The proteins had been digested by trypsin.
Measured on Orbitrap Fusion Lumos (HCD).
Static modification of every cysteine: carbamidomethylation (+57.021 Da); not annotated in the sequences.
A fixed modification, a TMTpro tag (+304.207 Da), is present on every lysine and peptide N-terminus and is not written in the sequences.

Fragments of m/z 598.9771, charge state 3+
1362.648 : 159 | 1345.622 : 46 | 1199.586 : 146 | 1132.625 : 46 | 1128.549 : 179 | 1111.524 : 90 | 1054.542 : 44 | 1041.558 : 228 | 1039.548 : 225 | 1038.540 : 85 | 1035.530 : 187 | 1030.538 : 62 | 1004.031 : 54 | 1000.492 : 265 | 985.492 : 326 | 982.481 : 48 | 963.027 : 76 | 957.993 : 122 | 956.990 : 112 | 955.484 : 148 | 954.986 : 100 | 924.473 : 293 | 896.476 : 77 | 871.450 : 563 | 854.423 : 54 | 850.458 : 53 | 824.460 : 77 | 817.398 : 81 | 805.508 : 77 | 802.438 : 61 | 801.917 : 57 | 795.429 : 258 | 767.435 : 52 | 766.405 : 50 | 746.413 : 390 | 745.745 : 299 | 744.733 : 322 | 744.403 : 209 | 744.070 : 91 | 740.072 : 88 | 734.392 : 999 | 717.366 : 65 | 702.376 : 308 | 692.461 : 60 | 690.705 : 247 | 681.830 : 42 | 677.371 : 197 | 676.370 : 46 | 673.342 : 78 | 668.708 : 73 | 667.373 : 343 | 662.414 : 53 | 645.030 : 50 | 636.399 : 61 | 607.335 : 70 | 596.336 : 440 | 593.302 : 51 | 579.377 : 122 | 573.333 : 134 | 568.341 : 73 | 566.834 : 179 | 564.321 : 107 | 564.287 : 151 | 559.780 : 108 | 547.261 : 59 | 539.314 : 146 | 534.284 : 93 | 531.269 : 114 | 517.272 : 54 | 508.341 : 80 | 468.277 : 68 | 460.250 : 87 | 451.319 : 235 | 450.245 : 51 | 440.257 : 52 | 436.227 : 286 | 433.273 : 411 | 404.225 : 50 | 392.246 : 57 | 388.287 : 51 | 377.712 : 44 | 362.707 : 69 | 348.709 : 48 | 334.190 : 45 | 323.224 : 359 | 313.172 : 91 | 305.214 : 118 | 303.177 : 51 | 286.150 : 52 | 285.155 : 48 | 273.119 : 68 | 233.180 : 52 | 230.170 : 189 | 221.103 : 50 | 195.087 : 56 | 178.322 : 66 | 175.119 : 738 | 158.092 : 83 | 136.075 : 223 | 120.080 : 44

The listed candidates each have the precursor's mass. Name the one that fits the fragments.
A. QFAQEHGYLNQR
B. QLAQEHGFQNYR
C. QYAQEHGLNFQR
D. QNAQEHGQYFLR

C

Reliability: 99%
Peak labels: 175.119 = y1, 303.177 = y2, 450.245 = y3, 564.287 = y4, 677.371 = y5, 734.392 = y6, 871.450 = y7, 436.227 = y7²⁺, 1000.492 = y8, 1128.549 = y9, 1199.586 = y10, 1362.648 = y11, 681.830 = y11²⁺, 433.273 = b1, 596.336 = b2, 667.373 = b3, 795.429 = b4, 924.473 = b5, 531.269 = b6²⁺, 559.780 = b7²⁺, 673.342 = b9²⁺, 158.092 = y1-NH3, 286.150 = y2-NH3, 547.261 = y4-NH3, 717.366 = y6-NH3, 854.423 = y7-NH3, 982.481 = y8-H2O, 1111.524 = y9-NH3, 1345.622 = y11-NH3, 568.341 = a2, 767.435 = a4, 896.476 = a5, 593.302 = prec-NH3³⁺, 195.087 = int HG, 285.155 = int GLN, 120.080 = Imm-F, 136.075 = Imm-Y, 305.214 = tag ion